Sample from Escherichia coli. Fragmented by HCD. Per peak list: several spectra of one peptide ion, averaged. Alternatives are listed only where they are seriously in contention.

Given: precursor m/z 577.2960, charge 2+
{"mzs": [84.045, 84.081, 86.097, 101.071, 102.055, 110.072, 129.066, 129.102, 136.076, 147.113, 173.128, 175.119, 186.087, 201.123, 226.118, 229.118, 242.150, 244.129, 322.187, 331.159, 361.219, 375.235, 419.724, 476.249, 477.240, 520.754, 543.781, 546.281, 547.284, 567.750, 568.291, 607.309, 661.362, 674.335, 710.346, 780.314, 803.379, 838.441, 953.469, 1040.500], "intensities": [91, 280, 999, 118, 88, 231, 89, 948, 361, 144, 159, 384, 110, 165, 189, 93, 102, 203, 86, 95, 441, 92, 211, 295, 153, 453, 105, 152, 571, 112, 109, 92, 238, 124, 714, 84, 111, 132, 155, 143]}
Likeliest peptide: ISDKYAN[+0.9840]SVR, 99%
Modified residues: deamidation on N7 | Chemical formula: C49H80N14O18 | Intensity explained: 65% | Cleavages seen: 8 of 9 | Protein's organism: Escherichia coli | Order taken from the database: S8-V9
Ion assignments: Imm-K-NH3 at 84.081; Imm-L/I at 86.097; Imm-Y at 136.076; a2 at 173.128; y1 at 175.119; b2 at 201.123; int. DK at 244.129; int. SDK at 331.159; y3 at 361.219; y7^2 at 419.724; y4 at 476.249; y8^2 at 477.240; y9^2 at 520.754; y5 at 547.284; parent-H2O^2 at 568.291; b5 at 607.309; y6 at 710.346; y7 at 838.441; y8 at 953.469; y9 at 1040.500